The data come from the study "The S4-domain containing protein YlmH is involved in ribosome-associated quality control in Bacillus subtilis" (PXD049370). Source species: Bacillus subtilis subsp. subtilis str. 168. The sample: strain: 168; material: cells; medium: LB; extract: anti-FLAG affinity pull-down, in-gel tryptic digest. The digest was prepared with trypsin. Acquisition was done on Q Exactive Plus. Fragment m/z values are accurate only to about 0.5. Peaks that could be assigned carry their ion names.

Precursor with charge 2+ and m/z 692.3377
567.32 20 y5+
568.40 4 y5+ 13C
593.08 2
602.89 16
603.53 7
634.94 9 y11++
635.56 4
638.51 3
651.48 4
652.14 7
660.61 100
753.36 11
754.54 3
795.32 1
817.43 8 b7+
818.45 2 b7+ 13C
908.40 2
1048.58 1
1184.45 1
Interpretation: DRGM(+15.99)LIDATYGR (probable)
Mods: oxidation on M4
Molecular formula: C57H94N18O20S
Mass error: -0.3 ppm
Intensity explained: 21%
Organism: Bacillus subtilis
Residues whose order the peaks leave open: R2-D7, A8-R12